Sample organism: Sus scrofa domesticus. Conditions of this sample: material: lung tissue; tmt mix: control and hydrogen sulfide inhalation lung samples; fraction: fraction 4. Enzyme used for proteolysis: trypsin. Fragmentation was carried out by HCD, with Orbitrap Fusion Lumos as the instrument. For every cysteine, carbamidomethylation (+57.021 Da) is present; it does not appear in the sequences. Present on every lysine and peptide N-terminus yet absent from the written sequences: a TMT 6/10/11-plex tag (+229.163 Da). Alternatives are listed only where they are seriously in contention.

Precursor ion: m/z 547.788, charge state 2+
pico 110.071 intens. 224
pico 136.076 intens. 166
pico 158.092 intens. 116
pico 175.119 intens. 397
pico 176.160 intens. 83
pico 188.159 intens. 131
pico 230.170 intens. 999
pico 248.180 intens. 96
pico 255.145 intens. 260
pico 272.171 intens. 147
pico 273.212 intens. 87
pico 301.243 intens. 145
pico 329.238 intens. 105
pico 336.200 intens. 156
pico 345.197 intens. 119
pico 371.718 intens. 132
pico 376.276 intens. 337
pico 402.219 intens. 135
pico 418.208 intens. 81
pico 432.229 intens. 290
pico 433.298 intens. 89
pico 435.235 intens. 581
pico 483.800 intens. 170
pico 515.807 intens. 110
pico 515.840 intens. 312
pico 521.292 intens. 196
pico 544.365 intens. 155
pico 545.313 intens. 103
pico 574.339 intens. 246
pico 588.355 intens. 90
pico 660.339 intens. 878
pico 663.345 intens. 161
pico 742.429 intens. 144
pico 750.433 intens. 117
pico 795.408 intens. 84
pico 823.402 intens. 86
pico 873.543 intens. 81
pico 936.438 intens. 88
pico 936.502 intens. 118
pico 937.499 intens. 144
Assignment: SDLDYPR 0.99
Modified residues: only the fixed ones
Molecular formula: C45[13C]4H76N11[15N]O16
Theoretical neutral mass: 1093.5607 Da
Neutral mass: 1093.561 Da
Fragment annotation:
immonium Y	136.076
y1-NH3	158.092
y1	175.119
intact tag	230.170
y2-NH3	255.145
y2	272.171
y3-NH3	418.208
b2	432.229
y3	435.235
b3	545.313
b4	660.339
y5	663.345
a5	795.408
b5	823.402